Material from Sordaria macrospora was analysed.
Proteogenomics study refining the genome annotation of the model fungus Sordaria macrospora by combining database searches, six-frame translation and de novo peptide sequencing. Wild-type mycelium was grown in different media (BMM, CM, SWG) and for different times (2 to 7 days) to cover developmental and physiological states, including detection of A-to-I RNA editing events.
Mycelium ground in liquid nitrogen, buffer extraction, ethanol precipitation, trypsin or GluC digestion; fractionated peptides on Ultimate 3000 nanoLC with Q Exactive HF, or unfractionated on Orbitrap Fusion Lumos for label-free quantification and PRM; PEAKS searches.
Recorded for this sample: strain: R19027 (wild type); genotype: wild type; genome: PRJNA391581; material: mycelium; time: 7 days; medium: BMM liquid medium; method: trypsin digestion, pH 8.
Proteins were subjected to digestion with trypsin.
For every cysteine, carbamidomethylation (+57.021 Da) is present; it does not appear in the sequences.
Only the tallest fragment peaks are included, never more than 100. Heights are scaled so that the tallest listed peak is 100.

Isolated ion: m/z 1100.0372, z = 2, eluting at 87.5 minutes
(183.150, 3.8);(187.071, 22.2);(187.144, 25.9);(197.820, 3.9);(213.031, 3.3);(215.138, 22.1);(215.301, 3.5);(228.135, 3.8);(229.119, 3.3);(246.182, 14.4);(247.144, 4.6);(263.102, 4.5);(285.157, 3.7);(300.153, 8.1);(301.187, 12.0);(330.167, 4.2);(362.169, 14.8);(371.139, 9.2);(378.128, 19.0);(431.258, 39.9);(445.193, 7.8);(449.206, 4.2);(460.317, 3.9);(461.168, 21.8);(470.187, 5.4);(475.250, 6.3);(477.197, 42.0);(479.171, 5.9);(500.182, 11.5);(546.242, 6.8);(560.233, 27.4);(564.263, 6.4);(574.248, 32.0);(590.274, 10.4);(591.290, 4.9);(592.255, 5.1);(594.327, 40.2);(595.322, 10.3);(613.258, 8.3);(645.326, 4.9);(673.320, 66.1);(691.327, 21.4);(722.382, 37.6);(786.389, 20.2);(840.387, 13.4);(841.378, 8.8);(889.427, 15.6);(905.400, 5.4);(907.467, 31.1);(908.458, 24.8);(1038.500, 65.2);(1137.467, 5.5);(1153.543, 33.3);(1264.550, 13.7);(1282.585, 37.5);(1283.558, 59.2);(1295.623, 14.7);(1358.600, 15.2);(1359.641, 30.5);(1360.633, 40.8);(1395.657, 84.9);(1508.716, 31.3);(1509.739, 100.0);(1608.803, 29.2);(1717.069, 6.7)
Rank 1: TIDDFVILEDMGQGAYGQVK
Confidence in the match: very strong
Chemical formula: C97H151N23O33S | Explained intensity: 56% | Backbone bonds with an ion: 14 of 19 | Measured neutral mass: 2198.060 Da | Residues the ladder does not order: T1-I2, G12-Q13, G14-A15, G17-Q18, V19-K20
Assignments: 187.144 [a2], 215.138 [b2], 228.135 [internal-QV], 229.119 [internal-ID], 246.182 [y2], 247.144 [internal-FV], 263.102 [internal-DF], 285.157 [internal-GQV], 330.167 [b3], 362.169 [internal-DFV], 378.128 [internal-DDF], 431.258 [y4], 445.193 [b4], 477.197 [internal-DDFV], 564.263 [a5], 574.248 [b5-18], 592.255 [b5], 594.327 [y5], 673.320 [b6-18], 691.327 [b6], 722.382 [y7], 786.389 [b7-18], 907.467 [y9], 1038.500 [y10], 1153.543 [y11], 1264.550 [y12-18], 1282.585 [y12], 1395.657 [y13], 1508.716 [y14]